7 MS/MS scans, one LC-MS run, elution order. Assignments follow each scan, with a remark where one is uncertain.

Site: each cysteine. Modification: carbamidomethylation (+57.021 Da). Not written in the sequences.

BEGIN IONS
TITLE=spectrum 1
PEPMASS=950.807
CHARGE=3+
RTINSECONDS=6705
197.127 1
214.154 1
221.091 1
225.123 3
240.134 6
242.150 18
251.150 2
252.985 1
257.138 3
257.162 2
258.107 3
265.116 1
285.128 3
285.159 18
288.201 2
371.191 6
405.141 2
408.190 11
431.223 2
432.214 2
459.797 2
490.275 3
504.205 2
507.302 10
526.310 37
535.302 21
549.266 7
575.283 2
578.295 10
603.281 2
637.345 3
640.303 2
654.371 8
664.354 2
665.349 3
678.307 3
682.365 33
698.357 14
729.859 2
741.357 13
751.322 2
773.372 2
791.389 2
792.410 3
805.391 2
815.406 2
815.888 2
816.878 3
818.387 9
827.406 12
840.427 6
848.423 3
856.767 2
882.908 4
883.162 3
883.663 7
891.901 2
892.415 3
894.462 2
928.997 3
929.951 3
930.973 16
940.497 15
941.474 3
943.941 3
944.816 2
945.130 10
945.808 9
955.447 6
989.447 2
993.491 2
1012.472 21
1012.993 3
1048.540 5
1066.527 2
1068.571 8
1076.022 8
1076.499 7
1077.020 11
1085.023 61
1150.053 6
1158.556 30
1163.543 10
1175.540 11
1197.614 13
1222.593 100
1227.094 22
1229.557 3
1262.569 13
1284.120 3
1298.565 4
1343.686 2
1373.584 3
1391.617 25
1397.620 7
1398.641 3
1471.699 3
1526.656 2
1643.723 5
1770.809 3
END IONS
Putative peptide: GNLLHFPSSQGEEEKEKLEGDHTIR
Chance of being right: 99%
Alternatives: none close
Peak identities: 1222.593 -> b(22)-H2O²⁺, 1085.023 -> y(19)²⁺, 526.310 -> y(4), 682.365 -> b(6), 1158.556 -> y(20)²⁺, 1227.094 -> y(21)²⁺, 535.302 -> b(5), 285.159 -> b(3), 940.497 -> y(8), 698.357 -> y(6), 1197.614 -> y(10), 827.406 -> y(7), 1077.020 -> b(19)²⁺, 507.302 -> a(5), 945.130 -> parent-NH3³⁺, 818.387 -> b(15)-H2O²⁺, 654.371 -> a(6), 1068.571 -> y(9), 1076.022 -> y(19)-H2O²⁺, 1076.499 -> y(19)-NH3²⁺, 1150.053 -> y(20)-NH3²⁺, 882.908 -> b(16)-H2O²⁺, 792.410 -> y(13)²⁺, 848.423 -> y(14)-NH3²⁺, 665.349 -> b(6)-NH3, 664.354 -> b(6)-H2O, 944.816 -> parent-H2O³⁺, 891.901 -> b(16)²⁺, 288.201 -> y(2), 251.150 -> internal LH, 257.162 -> a(3)

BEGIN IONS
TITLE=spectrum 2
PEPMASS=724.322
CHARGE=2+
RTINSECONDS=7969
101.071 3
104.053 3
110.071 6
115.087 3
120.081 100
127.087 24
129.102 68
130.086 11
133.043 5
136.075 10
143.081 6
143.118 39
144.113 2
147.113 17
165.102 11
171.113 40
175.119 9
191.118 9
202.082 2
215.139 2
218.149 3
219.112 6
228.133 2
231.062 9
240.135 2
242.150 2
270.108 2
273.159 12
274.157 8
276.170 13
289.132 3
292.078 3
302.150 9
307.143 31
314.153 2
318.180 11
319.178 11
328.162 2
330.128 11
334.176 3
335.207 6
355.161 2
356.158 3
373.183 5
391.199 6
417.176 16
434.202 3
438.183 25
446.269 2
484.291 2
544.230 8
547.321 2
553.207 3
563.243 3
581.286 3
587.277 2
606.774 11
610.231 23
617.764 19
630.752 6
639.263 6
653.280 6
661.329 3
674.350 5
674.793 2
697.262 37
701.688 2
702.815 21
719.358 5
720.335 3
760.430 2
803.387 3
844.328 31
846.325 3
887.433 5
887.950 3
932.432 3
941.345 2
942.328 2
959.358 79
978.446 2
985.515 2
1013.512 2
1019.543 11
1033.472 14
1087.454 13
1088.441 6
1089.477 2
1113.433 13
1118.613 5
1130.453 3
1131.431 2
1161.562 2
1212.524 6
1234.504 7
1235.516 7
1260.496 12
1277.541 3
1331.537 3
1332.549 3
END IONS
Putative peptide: (carb)-VAFKDFSGDMCK
Chance of being right: 98%
Alternatives: none close
Peak identities: 120.081 -> imm F, 959.358 -> y(8), 129.102 -> y(1)-H2O, 697.262 -> y(6), 307.143 -> y(2), 844.328 -> y(7), 438.183 -> y(3), 610.231 -> y(5), 617.764 -> y(10)²⁺, 147.113 -> y(1), 276.170 -> internal FK, 1087.454 -> y(9), 130.086 -> y(1)-NH3, 191.118 -> internal AF-CO, 544.230 -> y(9)²⁺, 391.199 -> internal FKD, 143.081 -> b(1), 653.280 -> y(11)²⁺, 219.112 -> internal AF, 133.043 -> imm C(cam), 104.053 -> imm M, 115.087 -> a(1), 289.132 -> y(2)-H2O, 553.207 -> y(4), 292.078 -> internal MC, 941.345 -> y(8)-H2O, 587.277 -> b(5)-NH3, 942.328 -> y(8)-NH3

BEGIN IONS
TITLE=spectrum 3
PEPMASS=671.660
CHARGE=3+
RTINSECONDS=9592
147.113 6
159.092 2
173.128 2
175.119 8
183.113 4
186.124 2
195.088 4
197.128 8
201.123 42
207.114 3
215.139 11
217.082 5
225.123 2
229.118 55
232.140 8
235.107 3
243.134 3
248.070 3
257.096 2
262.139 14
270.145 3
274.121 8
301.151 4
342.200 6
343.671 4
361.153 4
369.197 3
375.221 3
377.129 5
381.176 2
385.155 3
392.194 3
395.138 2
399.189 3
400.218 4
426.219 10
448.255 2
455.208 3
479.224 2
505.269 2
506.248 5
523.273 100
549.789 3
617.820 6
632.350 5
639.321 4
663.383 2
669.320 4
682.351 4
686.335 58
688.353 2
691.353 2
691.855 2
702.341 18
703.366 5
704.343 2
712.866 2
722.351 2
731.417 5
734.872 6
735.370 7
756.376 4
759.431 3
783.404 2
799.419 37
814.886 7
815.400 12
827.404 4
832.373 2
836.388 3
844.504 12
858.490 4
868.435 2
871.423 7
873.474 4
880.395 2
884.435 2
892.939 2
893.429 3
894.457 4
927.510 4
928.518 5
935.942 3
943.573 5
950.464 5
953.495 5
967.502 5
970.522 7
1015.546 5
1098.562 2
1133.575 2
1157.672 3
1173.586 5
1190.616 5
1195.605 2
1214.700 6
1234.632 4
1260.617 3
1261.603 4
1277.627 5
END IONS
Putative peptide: VELCSFSGYK(carb)IYPGHGR
Chance of being right: 55%
Alternatives: (carb)-VELCSFSGYKIYPGHGR 40%
Peak identities, taking the likeliest candidate: 523.273 -> y(5), 686.335 -> y(6), 229.118 -> b(2), 201.123 -> a(2), 799.419 -> y(7), 262.139 -> y(5)²⁺, 215.139 -> internal EL-CO, 426.219 -> y(4), 232.140 -> y(2), 274.121 -> internal LC, 175.119 -> y(1), 970.522 -> y(8), 342.200 -> b(3), 953.495 -> y(8)-NH3, 506.248 -> y(5)-NH3, 1277.627 -> y(11), 377.129 -> internal CSF-H2O, 1173.586 -> y(10)-NH3, 1190.616 -> y(10), 361.153 -> internal LCS, 639.321 -> y(11)²⁺, 343.671 -> y(6)²⁺, 195.088 -> internal GH, 756.376 -> y(13)²⁺, 400.218 -> y(7)²⁺, 369.197 -> y(3), 235.107 -> internal SF, 243.134 -> internal EL, 207.114 -> internal SF-CO, 1260.617 -> y(11)-NH3, 392.194 -> internal GYK(carb), 836.388 -> y(14)²⁺, 248.070 -> internal CS, 704.343 -> y(12)-NH3²⁺, 1133.575 -> y(9), 712.866 -> y(12)²⁺, 892.939 -> y(15)²⁺, 395.138 -> internal CSF, 225.123 -> internal EL-H2O, 479.224 -> internal SGYK(carb), 880.395 -> b(8), 448.255 -> internal YK(carb)I

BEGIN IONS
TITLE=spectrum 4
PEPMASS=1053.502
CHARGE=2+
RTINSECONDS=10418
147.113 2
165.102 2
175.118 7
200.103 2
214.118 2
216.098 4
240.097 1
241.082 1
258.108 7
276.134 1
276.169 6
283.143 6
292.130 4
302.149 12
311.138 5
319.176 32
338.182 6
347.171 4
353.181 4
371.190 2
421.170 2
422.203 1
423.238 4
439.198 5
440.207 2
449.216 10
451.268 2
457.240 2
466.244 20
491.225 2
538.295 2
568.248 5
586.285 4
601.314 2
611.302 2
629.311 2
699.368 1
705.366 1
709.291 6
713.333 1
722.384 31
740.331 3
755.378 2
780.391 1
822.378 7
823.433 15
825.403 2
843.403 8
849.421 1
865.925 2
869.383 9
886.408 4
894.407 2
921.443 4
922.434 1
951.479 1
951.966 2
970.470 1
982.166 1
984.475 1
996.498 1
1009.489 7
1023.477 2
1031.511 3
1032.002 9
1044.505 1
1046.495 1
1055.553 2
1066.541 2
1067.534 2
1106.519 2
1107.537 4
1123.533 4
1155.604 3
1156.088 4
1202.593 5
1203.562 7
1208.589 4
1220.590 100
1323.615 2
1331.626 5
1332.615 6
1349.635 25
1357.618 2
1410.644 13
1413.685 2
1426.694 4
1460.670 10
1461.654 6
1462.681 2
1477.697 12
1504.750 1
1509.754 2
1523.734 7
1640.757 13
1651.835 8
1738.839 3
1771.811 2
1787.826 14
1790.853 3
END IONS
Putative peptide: (carb)-FKFYQEPNGETPSSLYR
Chance of being right: 99%
Alternatives: none close
Peak identities: 1220.590 -> y(11), 319.176 -> b(2), 722.384 -> y(6), 1349.635 -> y(12), 466.244 -> b(3), 823.433 -> y(7), 1787.826 -> y(15), 1640.757 -> y(14), 302.149 -> b(2)-NH3, 1477.697 -> y(13), 1460.670 -> y(13)-NH3, 449.216 -> b(3)-NH3, 869.383 -> b(6)-NH3, 175.118 -> y(1), 1009.489 -> y(9), 1203.562 -> y(11)-NH3, 258.108 -> internal QE, 1332.615 -> y(12)-NH3, 276.169 -> internal KF, 338.182 -> y(2), 283.143 -> internal FY-CO, 1331.626 -> y(12)-H2O, 439.198 -> internal FYQ, 1202.593 -> y(11)-H2O, 311.138 -> internal FY, 886.408 -> b(6), 292.130 -> internal YQ, 1123.533 -> y(10), 740.331 -> b(5)-NH3, 538.295 -> y(4), 629.311 -> b(4), 611.302 -> b(4)-H2O, 601.314 -> a(4), 421.170 -> internal YQE, 894.407 -> y(15)²⁺, 1106.519 -> y(10)-NH3, 451.268 -> y(3), 705.366 -> y(6)-NH3, 1044.505 -> parent-H2O²⁺, 240.097 -> internal QE-H2O

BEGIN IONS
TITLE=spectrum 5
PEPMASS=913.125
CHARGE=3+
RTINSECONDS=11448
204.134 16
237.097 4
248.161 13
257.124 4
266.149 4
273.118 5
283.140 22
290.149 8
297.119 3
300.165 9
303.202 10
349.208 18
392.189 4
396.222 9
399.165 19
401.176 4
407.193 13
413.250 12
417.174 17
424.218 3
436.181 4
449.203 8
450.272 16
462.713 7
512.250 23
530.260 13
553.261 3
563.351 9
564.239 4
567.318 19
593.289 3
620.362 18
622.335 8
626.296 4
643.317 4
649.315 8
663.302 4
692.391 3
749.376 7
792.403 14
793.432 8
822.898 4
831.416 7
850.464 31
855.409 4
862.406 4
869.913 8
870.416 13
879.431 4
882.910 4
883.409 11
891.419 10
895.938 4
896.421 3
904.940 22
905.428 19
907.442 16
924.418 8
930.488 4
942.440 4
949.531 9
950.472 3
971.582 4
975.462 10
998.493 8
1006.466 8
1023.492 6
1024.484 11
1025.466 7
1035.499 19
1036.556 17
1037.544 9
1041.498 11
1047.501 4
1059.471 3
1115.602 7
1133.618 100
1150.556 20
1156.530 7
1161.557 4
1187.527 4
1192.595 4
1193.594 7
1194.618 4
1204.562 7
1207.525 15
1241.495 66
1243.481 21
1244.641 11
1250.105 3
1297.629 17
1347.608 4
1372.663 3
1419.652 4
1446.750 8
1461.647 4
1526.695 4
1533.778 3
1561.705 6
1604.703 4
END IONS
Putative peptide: (carb)-KYGGPPPDSVYSGQQPSVGTEIFVGK
Chance of being right: 99%
Alternatives: none close
Peak identities: 1133.618 -> y(11), 850.464 -> y(8), 512.250 -> b(10)-H2O²⁺, 567.318 -> y(11)²⁺, 1036.556 -> y(10), 450.272 -> y(4), 204.134 -> y(2), 907.442 -> parent-NH3³⁺, 407.193 -> internal PPPD, 1244.641 -> y(12)-NH3, 1041.498 -> b(10), 1024.484 -> b(10)-NH3, 303.202 -> y(3), 949.531 -> y(9), 563.351 -> y(5), 924.418 -> b(9)-H2O, 793.432 -> y(7), 622.335 -> y(12)-H2O²⁺, 1446.750 -> y(14), 1193.594 -> y(24)-NH3²⁺, 1115.602 -> y(11)-H2O, 1204.562 -> b(11), 462.713 -> b(9)-H2O²⁺, 1023.492 -> b(20)²⁺, 273.118 -> internal SGQ, 942.440 -> b(9), 855.409 -> b(8), 626.296 -> b(6)-NH3, 401.176 -> internal SGQQ, 643.317 -> b(6), 1604.703 -> b(15), 392.189 -> b(3), 436.181 -> internal YSGQ, 1187.527 -> b(11)-NH3, 1533.778 -> y(15), 593.289 -> internal PPPDSV, 692.391 -> y(6)

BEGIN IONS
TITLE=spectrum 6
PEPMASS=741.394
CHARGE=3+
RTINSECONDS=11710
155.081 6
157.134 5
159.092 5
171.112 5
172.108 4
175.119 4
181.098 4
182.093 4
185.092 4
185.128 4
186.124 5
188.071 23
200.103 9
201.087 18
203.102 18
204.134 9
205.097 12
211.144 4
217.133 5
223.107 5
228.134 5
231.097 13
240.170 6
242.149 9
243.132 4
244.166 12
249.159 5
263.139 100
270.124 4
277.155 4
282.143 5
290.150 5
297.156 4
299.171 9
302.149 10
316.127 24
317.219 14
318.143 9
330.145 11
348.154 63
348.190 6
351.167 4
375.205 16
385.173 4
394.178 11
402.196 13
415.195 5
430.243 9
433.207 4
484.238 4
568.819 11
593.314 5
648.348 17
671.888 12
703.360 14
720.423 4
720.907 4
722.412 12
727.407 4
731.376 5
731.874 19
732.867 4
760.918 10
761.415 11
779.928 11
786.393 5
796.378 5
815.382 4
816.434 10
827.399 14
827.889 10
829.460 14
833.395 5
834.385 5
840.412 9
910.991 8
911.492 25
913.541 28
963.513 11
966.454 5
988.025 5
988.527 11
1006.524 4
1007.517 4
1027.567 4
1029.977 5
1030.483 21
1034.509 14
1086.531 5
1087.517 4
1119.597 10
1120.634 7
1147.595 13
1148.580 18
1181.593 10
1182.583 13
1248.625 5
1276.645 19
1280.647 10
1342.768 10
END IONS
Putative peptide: (carb)-TEKYVDTPFGKPSDALILGK
Chance of being right: 85%
Alternatives: TEK(carb)YVDTPFGKPSDALILGK 5%
Peak identities, taking the likeliest candidate: 913.541 -> y(9), 829.460 -> y(16)²⁺, 317.219 -> y(3), 402.196 -> b(3), 722.412 -> y(14)²⁺, 671.888 -> y(13)²⁺, 779.928 -> y(15)²⁺, 1342.768 -> y(13), 204.134 -> y(2), 910.991 -> y(17)²⁺, 186.124 -> y(2)-H2O, 385.173 -> b(3)-NH3
Another precursor seems to contribute: QAVSMFLGAVEEAK (2+, m/z 740.38): 200.103 -> b(2), 299.171 -> b(3), 703.360 -> y(7), 963.513 -> y(9), 1280.647 -> y(12)

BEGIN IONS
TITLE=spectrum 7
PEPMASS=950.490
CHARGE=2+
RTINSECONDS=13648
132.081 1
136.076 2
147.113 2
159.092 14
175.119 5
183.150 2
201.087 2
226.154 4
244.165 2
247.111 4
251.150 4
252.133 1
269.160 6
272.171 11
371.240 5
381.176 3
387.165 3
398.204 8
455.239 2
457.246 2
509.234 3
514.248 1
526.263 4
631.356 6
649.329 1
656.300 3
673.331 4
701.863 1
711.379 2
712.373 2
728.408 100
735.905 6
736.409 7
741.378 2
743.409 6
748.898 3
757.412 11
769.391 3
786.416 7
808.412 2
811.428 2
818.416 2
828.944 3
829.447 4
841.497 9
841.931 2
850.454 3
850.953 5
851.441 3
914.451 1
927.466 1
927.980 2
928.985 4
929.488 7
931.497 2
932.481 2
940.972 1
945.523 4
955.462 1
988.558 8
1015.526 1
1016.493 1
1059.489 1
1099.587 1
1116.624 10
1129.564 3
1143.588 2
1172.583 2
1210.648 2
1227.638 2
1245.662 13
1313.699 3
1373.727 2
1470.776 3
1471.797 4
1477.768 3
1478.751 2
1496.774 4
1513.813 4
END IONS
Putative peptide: AEWPK(carb)EQFIPPYVPR
Chance of being right: 95%
Alternatives: (carb)-AEWPKEQFIPPYVPR 5%
Peak identities, taking the likeliest candidate: 728.408 -> y(6), 159.092 -> imm W, 1245.662 -> y(10), 757.412 -> y(12)²⁺, 272.171 -> y(2), 1116.624 -> y(9), 841.497 -> y(7), 988.558 -> y(8), 398.204 -> internal PK(carb)E, 786.416 -> internal PK(carb)EQFI, 269.160 -> internal PK(carb), 631.356 -> y(5), 175.119 -> y(1), 371.240 -> y(3), 850.953 -> y(13)²⁺ iso1, 673.331 -> internal PK(carb)EQF, 1513.813 -> y(12), 526.263 -> internal PK(carb)EQ, 748.898 -> y(12)-NH3²⁺, 850.454 -> y(13)²⁺, 387.165 -> b(3), 711.379 -> y(6)-NH3, 1172.583 -> b(9), 136.076 -> imm Y, 201.087 -> b(2), 455.239 -> internal WPK(carb), 841.931 -> y(13)-NH3²⁺, 457.246 -> internal PPYV, 1099.587 -> y(9)-NH3, 1059.489 -> b(8)

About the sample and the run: The specimen is from Homo sapiens. Sample conditions: strain: LoVo. The protein sample was treated with trypsin for digestion. Ions fragmented via HCD.